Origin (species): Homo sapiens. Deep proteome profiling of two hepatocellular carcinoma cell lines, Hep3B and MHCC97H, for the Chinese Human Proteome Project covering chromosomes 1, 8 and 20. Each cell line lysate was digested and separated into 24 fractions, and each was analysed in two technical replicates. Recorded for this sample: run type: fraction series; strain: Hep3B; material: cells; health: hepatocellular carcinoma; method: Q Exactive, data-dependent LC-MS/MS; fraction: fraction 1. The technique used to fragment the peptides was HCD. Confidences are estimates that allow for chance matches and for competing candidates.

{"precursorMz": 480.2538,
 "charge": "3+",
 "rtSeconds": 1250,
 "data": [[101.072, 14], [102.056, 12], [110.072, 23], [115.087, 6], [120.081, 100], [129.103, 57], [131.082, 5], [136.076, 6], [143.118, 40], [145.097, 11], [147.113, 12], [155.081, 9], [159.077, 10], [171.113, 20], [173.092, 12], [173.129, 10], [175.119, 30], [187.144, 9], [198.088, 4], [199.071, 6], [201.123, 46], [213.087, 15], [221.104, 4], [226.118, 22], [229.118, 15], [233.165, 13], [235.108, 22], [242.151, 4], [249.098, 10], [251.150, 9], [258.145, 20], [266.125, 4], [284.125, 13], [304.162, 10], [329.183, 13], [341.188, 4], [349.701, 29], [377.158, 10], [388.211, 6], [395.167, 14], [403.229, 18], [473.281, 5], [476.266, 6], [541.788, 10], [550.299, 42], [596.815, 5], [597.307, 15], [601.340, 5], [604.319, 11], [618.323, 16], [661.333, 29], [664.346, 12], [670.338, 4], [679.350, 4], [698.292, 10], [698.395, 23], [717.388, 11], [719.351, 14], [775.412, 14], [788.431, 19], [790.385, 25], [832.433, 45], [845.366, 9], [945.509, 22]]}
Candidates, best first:
1. VEQHLGPQFVER: very strong, 99%
Chemical formula: C64H99N19O19; Precursor mass error: +2.2 ppm; Bond coverage: 10 of 11; Protein match: 5'(3')-deoxyribonucleotidase, cytosolic type (NT5C, Q8TCD5); Taxon: Homo sapiens
Fragment assignments:
- y1 +R, 175.119
- y2 +E, 304.162
- y3 +V, 403.229
- y4 +F, 550.299
- y6 +PQ, 775.412
- y6(2+), 388.211
- y7 +G, 832.433
- y8 +L, 945.509
- y9(2+) +H, 541.788
- y11(2+) +EQ, 670.338
- b2 +VE, 229.118
- b6, 664.346
- y5-NH3, 661.333
- y10-H2O(2+), 596.815
- y10-NH3(2+), 597.307
- a2, 201.123
- a3, 329.183
- int. LG-CO, 143.118
- int. GP, 155.081
- int. LG, 171.113
- int. PQ, 226.118
- int. HL, 251.150
- int. QH, 266.125
- int. EQH-H2O, 377.158
- int. EQH, 395.167
- Imm-Q, 101.072
- Imm-E, 102.056
- Imm-H, 110.072
- Imm-F, 120.081